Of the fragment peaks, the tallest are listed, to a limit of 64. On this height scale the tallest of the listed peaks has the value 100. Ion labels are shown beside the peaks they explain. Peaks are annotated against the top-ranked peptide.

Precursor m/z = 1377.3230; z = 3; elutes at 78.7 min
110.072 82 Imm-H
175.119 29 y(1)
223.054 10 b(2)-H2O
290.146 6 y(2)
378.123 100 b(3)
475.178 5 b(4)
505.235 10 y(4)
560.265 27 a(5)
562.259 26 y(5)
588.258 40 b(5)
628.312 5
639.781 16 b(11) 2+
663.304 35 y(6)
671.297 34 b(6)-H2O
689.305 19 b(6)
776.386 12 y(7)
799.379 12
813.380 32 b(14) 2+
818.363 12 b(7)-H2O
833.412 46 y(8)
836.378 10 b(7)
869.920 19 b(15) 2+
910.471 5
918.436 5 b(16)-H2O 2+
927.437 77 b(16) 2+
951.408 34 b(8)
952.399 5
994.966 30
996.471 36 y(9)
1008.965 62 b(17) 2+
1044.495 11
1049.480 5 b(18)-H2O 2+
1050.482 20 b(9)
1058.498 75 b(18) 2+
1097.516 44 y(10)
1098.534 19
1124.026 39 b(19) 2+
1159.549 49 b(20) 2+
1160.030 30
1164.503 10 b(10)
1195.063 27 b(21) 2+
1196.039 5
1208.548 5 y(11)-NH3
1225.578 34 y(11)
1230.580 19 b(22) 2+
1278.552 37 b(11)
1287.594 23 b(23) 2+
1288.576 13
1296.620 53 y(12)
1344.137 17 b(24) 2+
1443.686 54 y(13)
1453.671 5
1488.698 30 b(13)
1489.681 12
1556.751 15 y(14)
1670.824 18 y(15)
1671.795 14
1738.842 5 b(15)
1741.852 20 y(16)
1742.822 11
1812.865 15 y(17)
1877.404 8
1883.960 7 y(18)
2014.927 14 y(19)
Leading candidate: C[+39.9949]PHPLTFDVNNPLHLDYVMAAANLFAQTYGLTGSQDR (70%)

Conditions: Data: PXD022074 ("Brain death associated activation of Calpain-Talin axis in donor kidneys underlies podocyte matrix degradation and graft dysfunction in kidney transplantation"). This sample is of Homo sapiens origin. Conditions of this sample: run type: fraction series; material: kidney cortex biopsy, pooled; fraction: gel slice 07. The protease used was trypsin. The instrument used was Q Exactive HF.